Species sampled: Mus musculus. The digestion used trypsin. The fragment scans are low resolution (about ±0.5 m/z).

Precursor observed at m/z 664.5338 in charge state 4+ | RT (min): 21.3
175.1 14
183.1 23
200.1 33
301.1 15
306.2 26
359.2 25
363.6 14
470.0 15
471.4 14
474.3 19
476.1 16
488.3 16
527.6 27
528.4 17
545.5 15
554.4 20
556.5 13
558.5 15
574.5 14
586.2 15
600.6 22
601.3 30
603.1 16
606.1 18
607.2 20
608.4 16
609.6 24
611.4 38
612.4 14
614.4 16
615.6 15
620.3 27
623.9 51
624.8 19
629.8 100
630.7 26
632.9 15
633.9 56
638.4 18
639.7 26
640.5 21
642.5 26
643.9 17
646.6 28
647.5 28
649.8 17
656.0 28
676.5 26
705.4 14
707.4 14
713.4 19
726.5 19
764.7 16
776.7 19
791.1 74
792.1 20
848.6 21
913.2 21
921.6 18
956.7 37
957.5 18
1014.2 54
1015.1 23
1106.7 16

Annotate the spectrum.
175.1 y1
359.2 y3
474.3 y4
611.4 y5
791.1 y15^2
848.6 y16^2
913.2 y17^2
956.7 y18^2
1014.2 y19^2
676.5 y19^3
1106.7 y21^2
200.1 b2
707.4 y6-17
183.1 b2-17
301.1 a3
612.4 y5 iso1

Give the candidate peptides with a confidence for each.
AQEDGQDSEDGPRGGSSEELHDSPR
Estimated confidence: 0.99

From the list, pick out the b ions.
b2.

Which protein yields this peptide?
Hepatoma-derived growth factor-related protein 2 (Hdgfl2, Q3UMU9), residues 613 to 637.

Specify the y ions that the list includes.
y1, y3, y4, y5, y15, y16, y17, y18, y19 and y21.

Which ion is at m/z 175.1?
That's y1 at m/z 175.1, in other words the last residue (R), charge 1+.